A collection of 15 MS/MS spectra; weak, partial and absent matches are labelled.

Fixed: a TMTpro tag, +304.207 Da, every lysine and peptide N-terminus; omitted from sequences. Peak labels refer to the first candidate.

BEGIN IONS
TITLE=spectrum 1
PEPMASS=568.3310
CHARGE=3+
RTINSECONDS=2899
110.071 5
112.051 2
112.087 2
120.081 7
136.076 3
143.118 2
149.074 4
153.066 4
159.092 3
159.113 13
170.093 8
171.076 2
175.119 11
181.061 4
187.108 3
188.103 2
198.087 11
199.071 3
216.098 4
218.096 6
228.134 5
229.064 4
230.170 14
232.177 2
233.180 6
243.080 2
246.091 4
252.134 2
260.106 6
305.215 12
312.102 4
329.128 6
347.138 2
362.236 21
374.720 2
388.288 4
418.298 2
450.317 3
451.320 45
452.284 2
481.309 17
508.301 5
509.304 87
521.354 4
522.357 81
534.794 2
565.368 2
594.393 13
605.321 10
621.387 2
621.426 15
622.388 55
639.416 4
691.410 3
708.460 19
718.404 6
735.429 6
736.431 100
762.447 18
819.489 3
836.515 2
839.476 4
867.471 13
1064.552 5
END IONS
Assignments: 451.32 y1 +K; 522.36 y2 +A; 621.43 y3 +V; 708.46 y4 +S; 836.52 y5 +Q; 362.24 b1 +G; 509.30 b2 +F; 622.39 b3 +I; 736.43 b4 +N; 867.47 b5 +M; 819.49 y5-NH3; 1064.55 b7-H2O; 481.31 a2; 594.39 a3; 839.48 a5; 159.11 int(SV-CO); 187.11 int(SV); 188.10 int(QS-CO); 198.09 int(QS-H2O); 216.10 int(QS); 218.10 int(NM-CO); 228.13 int(IN); 246.09 int(NM); 260.11 int(MQ); 329.13 int(MQS-H2O); 347.14 int(MQS); 120.08 F immonium; 305.22 cleaved tag
Putative peptide: GFINMQSVAK
Certainty: near certain
Mods: only the fixed ones
Cleavages seen: 9 of 9
Stretches of unproven order: none

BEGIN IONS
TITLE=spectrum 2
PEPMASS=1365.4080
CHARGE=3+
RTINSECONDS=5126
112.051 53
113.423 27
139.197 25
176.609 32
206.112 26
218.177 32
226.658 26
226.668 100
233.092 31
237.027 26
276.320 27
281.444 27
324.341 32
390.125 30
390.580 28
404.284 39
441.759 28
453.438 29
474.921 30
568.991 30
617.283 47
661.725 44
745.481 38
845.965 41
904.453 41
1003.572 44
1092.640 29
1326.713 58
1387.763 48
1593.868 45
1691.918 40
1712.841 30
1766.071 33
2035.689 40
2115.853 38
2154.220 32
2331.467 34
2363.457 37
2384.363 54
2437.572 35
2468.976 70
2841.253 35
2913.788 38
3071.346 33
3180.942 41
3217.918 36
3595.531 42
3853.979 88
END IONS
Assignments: 1326.71 y12; 1593.87 y15 +PGL; 845.97 y16 2+ +P; 404.28 b1 +V; 745.48 b4 +LDL; 1003.57 b7 +SGN; 1387.76 b11
Putative peptide: VLDLSGNALEALPPGQGLGPAEPPGLPQLQSLNLSGNR
Certainty: toss-up

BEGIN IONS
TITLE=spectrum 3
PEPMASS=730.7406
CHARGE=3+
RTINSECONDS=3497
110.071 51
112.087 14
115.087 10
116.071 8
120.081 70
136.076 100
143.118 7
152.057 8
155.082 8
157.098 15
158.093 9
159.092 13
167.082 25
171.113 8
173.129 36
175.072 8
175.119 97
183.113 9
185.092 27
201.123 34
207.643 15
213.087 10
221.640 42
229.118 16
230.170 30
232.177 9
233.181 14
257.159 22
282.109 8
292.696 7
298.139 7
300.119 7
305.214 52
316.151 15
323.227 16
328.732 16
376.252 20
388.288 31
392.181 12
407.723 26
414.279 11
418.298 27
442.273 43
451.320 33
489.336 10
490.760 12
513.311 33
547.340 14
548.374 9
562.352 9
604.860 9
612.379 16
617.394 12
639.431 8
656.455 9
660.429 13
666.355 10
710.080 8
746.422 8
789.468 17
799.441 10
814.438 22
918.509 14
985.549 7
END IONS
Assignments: 175.12 y1 +R; 656.46 y5; 328.73 y5 2+; 418.30 b1 +I; 547.34 b2 +E; 660.43 b3 +L; 789.47 b4 +E; 918.51 b5 +E; 158.09 y1-NH3; 639.43 y5-NH3; 112.09 R-NH3 immonium; 305.21 cleaved tag
Putative peptide: IELEEM[Oxidation]GPSLDLVLRR
Certainty: very likely
Mods: oxidation on M6
Cleavages seen: 7 of 15
Stretches of unproven order: M6-D11, L12-R15

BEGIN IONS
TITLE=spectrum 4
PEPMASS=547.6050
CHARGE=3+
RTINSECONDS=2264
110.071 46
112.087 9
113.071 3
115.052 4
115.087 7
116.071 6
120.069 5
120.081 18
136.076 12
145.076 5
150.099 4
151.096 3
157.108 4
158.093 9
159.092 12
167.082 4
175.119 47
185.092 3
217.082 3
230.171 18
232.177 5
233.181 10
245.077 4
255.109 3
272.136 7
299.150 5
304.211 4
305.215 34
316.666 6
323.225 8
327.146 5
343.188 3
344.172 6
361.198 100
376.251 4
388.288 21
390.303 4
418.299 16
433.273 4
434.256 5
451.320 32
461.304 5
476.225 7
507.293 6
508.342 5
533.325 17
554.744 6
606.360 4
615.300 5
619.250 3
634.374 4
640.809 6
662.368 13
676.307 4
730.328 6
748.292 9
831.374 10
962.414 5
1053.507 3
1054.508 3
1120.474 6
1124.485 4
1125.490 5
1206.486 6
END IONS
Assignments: 175.12 y1 +R; 361.20 y2 +W; 476.23 y3 +D; 316.67 y4 2+ +R; 554.74 y8 2+; 418.30 b1 +L; 533.33 b2 +D; 662.37 b3 +E; 640.81 b8 2+; 157.11 y1-H2O; 158.09 y1-NH3; 343.19 y2-H2O; 344.17 y2-NH3; 615.30 y4-NH3; 730.33 y5-NH3; 831.37 y6-NH3; 962.41 y7-NH3; 1206.49 y9-NH3; 390.30 a1; 634.37 a3; 217.08 int(TD); 245.08 int(DE); 272.14 int(DR); 112.09 R-NH3 immonium; 159.09 W immonium; 305.22 cleaved tag
Putative peptide: LDEMTDRDWR
Certainty: near certain
Mods: only the fixed ones
Cleavages seen: 7 of 9
Stretches of unproven order: M4-D6

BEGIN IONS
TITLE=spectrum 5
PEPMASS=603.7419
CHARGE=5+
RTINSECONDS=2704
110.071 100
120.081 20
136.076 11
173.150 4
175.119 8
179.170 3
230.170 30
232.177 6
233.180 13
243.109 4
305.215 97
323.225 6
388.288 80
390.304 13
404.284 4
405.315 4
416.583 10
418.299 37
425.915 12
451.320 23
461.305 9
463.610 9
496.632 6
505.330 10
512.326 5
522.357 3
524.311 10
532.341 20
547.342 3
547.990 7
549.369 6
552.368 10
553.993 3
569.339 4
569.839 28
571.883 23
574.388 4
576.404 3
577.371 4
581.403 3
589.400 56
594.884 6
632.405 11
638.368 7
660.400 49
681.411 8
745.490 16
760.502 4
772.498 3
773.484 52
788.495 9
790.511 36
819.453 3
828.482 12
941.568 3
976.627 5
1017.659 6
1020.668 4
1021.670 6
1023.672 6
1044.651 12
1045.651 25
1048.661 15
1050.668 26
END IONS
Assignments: 451.32 y1 +K; 552.37 y2 +T; 681.41 y3 +E; 828.48 y4 +F; 941.57 y5 +L; 512.33 b4 2+; 569.84 b5 2+ +D; 638.37 b6 2+ +H; 425.92 b6 3+; 463.61 b7 3+ +L; 496.63 b8 3+ +V; 553.99 b10 3+ +TA; 110.07 H immonium; 120.08 F immonium; 136.08 Y immonium; 305.22 cleaved tag
Putative peptide: TANKDHLVTAYNHLFETK
Certainty: near certain
Mods: only the fixed ones
Cleavages seen: 11 of 17
Stretches of unproven order: T1-K4, T9-A10, Y11-H13

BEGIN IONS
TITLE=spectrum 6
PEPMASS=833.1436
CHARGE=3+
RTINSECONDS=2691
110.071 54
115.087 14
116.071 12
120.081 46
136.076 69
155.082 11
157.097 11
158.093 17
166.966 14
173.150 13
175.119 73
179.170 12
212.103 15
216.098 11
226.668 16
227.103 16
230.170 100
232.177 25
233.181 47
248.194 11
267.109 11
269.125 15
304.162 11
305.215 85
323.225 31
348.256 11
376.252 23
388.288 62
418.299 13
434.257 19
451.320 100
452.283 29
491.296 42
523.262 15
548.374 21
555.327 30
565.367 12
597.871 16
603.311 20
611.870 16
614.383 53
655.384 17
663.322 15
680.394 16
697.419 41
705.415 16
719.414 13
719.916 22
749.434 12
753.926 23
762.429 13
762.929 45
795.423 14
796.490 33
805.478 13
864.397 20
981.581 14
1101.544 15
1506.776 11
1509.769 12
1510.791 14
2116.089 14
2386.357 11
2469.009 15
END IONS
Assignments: 451.32 y1 +K; 614.38 y2 +Y; 434.26 b1 +E; 981.58 b3 +KD; 491.30 b3 2+; 555.33 b4 2+ +Q; 611.87 b5 2+ +L; 655.38 b6 2+ +S; 719.41 b7 2+ +Q; 762.93 b8 2+ +S; 697.42 y3-CH4SO; 796.49 y4-CH4SO; 753.93 b8-H2O 2+; 523.26 int(IVM[Oxidation]Y); 136.08 Y immonium; 305.22 cleaved tag; 719.92 b7 2+ M+1
Putative peptide: EKDQLSQSIVM[Oxidation]YK
Certainty: near certain
Mods: oxidation on M11
Cleavages seen: 9 of 12
Stretches of unproven order: K2-D3, I9-M11

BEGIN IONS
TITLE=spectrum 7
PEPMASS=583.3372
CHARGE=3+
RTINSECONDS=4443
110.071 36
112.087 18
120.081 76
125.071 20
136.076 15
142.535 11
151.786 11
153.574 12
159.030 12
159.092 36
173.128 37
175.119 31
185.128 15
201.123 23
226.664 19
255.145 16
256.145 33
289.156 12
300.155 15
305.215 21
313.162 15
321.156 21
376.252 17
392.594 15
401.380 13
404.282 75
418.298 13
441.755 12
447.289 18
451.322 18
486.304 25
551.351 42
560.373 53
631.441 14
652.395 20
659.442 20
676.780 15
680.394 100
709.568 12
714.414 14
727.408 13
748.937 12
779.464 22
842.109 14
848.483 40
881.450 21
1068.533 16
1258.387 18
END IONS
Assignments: 175.12 y1 +R; 486.30 y4 +LTP; 714.41 y6 +ID; 376.25 b1 +A; 447.29 b2 +A; 560.37 b3 +L; 659.44 b4 +V; 255.15 y2-NH3; 112.09 R-NH3 immonium; 305.22 cleaved tag
Putative peptide: AALVM[Oxidation]DLIDLTPR
Certainty: near certain
Mods: oxidation on M5
Cleavages seen: 7 of 12
Stretches of unproven order: M5-L7, I8-D9, L10-P12

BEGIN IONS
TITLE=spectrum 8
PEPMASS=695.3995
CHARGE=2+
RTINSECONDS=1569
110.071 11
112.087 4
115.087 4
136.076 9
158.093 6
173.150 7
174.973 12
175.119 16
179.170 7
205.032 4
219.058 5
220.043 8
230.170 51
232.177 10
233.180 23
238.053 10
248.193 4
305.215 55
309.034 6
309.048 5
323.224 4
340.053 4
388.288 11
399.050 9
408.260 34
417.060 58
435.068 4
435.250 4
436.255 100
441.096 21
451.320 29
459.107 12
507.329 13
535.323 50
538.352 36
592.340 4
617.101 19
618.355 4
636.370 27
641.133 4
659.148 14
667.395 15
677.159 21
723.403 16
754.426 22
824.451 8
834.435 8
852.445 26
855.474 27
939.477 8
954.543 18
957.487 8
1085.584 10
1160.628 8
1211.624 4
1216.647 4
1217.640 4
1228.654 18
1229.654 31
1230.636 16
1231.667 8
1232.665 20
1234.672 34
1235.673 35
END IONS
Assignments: 451.32 y1 +K; 538.35 y2 +S; 667.40 y3 +E; 754.43 y4 +S; 855.47 y5 +T; 954.54 y6 +V; 436.26 b1 +M; 535.32 b2 +V; 636.37 b3 +T; 723.40 b4 +S; 852.45 b5 +E; 939.48 b6 +S; 618.36 b3-H2O; 834.44 b5-H2O; 408.26 a1; 507.33 a2; 824.45 a5; 305.22 cleaved tag
Putative peptide: MVTSESK
Certainty: near certain
Mods: only the fixed ones
Cleavages seen: 6 of 6
Stretches of unproven order: none

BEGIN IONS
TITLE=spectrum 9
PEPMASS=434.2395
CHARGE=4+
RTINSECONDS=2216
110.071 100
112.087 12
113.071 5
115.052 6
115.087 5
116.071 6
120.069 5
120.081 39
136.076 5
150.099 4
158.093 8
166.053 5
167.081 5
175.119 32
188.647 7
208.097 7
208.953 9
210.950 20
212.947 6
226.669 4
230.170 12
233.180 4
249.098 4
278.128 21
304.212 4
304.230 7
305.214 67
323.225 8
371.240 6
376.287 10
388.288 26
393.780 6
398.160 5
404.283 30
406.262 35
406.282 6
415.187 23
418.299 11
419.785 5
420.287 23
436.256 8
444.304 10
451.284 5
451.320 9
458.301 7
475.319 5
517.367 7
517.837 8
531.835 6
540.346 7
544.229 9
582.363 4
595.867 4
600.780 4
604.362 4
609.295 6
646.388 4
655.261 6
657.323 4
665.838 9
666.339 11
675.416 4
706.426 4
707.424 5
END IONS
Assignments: 175.12 y1 +R; 278.13 y2 +C; 415.19 y3 +H; 208.10 y3 2+; 544.23 y4 +E; 609.30 y9 2+; 665.84 y10 2+ +I; 404.28 b1 +V; 517.37 b2 +I; 393.78 b4 2+ +IR; 458.30 b5 2+ +E; 531.84 b6 2+ +F; 595.87 b7 2+ +Q; 158.09 y1-NH3; 398.16 y3-NH3; 655.26 y5-NH3; 600.78 y9-NH3 2+; 657.32 y10-NH3 2+; 376.29 a1; 110.07 H immonium; 112.09 R-NH3 immonium; 120.08 F immonium; 305.21 cleaved tag; 666.34 y10 2+ M+1
Putative peptide: VIIREFQEHCR
Certainty: near certain
Mods: only the fixed ones
Cleavages seen: 9 of 10
Stretches of unproven order: I3-R4

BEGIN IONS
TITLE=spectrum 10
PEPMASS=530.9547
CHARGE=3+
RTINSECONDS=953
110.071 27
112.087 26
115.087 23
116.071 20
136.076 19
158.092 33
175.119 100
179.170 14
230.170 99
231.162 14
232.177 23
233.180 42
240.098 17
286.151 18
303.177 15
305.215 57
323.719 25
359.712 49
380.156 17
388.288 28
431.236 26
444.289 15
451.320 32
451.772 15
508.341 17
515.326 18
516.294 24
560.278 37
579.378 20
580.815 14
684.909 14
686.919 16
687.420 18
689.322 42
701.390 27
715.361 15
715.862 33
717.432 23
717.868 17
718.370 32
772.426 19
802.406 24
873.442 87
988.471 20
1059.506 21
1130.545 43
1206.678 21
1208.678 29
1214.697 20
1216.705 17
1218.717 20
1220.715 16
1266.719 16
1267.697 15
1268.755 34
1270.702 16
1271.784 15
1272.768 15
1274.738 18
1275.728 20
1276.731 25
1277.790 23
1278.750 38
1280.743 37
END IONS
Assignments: 175.12 y1 +R; 303.18 y2 +Q; 431.24 y3 +Q; 560.28 y4 +E; 689.32 y5 +E; 802.41 y6 +L; 873.44 y7 +A; 988.47 y8 +D; 1059.51 y9 +A; 1130.55 y10 +A; 231.16 b1 2+ +R; 359.71 b4 2+ +AAD; 451.77 b6 2+ +AL; 516.29 b7 2+ +E; 580.82 b8 2+ +E; 158.09 y1-NH3; 286.15 y2-NH3; 515.33 b2-NH3; 701.39 b4-NH3; 772.43 b5-NH3; 112.09 R-NH3 immonium; 305.22 cleaved tag
Putative peptide: RAADALEEQQR
Certainty: near certain
Mods: only the fixed ones
Cleavages seen: 10 of 10
Stretches of unproven order: none

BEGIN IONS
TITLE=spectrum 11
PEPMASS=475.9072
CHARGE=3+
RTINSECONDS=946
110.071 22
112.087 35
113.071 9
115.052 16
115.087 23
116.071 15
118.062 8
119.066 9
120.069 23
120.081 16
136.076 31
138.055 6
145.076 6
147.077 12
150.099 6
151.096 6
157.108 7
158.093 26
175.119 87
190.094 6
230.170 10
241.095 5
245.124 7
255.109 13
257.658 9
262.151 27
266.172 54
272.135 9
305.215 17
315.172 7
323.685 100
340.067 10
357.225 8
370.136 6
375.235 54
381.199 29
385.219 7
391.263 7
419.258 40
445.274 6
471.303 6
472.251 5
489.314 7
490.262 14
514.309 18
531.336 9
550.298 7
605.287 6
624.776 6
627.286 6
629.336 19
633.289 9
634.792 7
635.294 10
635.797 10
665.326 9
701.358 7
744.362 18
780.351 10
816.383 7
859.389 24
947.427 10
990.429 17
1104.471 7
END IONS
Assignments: 175.12 y1 +R; 262.15 y2 +S; 375.24 y3 +L; 531.34 y4 +R; 266.17 y4 2+; 323.69 y5 2+ +D; 381.20 y6 2+ +D; 419.26 b1 +N; 550.30 b2 +M; 665.33 b3 +D; 780.35 b4 +D; 157.11 y1-H2O; 158.09 y1-NH3; 245.12 y2-NH3; 357.23 y3-H2O; 514.31 y4-NH3; 257.66 y4-NH3 2+; 629.34 y5-NH3; 315.17 y5-NH3 2+; 744.36 y6-NH3; 859.39 y7-NH3; 990.43 y8-NH3; 391.26 a1; 272.14 int(DR); 385.22 int(DRL); 472.25 int(DRLS); 112.09 R-NH3 immonium; 305.22 cleaved tag
Putative peptide: NMDDDRLSR
Certainty: near certain
Mods: only the fixed ones
Cleavages seen: 8 of 8
Stretches of unproven order: none

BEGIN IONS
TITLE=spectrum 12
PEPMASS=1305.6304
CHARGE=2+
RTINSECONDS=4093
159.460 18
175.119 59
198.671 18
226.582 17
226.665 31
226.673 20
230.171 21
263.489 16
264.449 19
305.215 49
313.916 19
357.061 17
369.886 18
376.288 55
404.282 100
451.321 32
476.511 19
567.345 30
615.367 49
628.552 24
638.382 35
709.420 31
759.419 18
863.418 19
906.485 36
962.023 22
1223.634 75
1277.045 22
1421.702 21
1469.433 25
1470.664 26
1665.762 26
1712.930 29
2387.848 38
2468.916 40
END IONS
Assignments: 175.12 y1 +R; 615.37 y5; 759.42 y7 +GS; 906.49 y8 +F; 1223.63 y11 +CLT; 404.28 b1 +V; 567.35 b2 +Y; 638.38 b3 +A; 709.42 b4 +A; 1665.76 y15-CH4SO; 376.29 a1; 305.22 cleaved tag
Putative peptide: VYAAATEDM[Oxidation]DCLTFGSPVLMR
Certainty: very likely
Mods: oxidation on M9
Cleavages seen: 9 of 20
Stretches of unproven order: A5-D10, C11-T13, G15-S16, P17-M20

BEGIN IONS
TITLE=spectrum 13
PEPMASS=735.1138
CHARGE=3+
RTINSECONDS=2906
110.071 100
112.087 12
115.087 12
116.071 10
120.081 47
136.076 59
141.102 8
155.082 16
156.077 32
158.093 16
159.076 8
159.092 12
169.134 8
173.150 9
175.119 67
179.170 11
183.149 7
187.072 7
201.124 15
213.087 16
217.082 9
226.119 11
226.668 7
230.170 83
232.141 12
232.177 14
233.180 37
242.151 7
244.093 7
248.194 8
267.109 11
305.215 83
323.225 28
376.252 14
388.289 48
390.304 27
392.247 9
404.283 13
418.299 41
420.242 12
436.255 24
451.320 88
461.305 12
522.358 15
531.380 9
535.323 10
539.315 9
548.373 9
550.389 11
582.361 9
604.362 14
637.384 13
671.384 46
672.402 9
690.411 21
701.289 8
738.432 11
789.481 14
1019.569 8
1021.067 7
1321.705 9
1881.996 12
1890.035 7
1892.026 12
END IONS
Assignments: 451.32 y1 +K; 582.36 y2 +M; 418.30 b1 +I; 531.38 b2 +L; 390.30 a1; 305.22 cleaved tag
Putative peptide: ILQDKLNSTMK
Certainty: likely

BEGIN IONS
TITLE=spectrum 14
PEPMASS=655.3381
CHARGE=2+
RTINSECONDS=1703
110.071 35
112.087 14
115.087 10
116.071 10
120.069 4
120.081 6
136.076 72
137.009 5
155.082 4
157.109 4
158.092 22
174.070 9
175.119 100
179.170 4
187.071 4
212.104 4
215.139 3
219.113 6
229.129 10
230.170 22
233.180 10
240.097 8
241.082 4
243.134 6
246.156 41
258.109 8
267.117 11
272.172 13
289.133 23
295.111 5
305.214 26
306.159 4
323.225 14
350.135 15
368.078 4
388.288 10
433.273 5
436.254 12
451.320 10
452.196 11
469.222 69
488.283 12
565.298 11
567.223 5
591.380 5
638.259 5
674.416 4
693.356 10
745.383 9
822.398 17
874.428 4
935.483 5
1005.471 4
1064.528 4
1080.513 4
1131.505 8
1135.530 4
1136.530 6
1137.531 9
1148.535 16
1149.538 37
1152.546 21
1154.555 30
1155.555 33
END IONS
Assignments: 175.12 y1 +R; 246.16 y2 +A; 488.28 y4 +LE; 745.38 y6 +QE; 874.43 y7 +E; 436.25 b1 +M; 565.30 b2 +E; 693.36 b3 +Q; 822.40 b4 +E; 935.48 b5 +L; 1064.53 b6 +E; 157.11 y1-H2O; 158.09 y1-NH3; 229.13 y2-NH3; 112.09 R-NH3 immonium; 305.21 cleaved tag
Putative peptide: MEQELEAR
Certainty: near certain
Mods: only the fixed ones
Cleavages seen: 7 of 7
Stretches of unproven order: none

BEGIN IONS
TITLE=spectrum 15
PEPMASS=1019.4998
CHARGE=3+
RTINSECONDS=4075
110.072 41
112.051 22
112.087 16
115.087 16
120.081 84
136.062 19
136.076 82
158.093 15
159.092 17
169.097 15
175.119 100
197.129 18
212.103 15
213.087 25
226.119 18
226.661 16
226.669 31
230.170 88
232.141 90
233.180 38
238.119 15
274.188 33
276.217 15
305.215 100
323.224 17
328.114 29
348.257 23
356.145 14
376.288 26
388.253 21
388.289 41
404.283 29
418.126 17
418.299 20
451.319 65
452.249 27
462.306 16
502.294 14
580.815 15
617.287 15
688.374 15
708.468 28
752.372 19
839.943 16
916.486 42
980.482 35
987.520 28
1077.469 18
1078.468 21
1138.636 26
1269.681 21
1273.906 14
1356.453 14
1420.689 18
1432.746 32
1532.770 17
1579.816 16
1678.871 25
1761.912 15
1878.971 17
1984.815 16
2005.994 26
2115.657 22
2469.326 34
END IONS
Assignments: 451.32 y1 +K; 708.47 y3 +TR; 1138.64 y7; 1269.68 y8 +M; 1432.75 y9 +Y; 1579.82 y10 +F; 1678.87 y11 +V; 839.94 y11 2+; 2005.99 y14 +PDD; 452.25 b1 +M[Oxidation]; 752.37 b3 +NW; 980.48 b5 +ID; 502.29 b2-CH4SO; 688.37 b3-CH4SO; 916.49 b5-CH4SO; 987.52 b6-CH4SO; 328.11 int(PDD); 112.09 R-NH3 immonium; 120.08 F immonium; 136.08 Y immonium; 159.09 W immonium; 305.22 cleaved tag
Putative peptide: M[Oxidation]NWIDAPDDVFYMATEETRK
Certainty: near certain
Mods: oxidation on M1
Cleavages seen: 11 of 19
Stretches of unproven order: N2-W3, I4-D5, P7-D9, A14-E17, T18-R19

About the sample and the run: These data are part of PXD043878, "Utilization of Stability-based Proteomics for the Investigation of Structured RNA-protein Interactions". Sample organism: Homo sapiens. Recorded for this sample: strain: LNCaP; material: nuclear lysate. The protein sample was treated with trypsin for digestion. Instrument: Orbitrap Exploris 480 (fragmentation by HCD).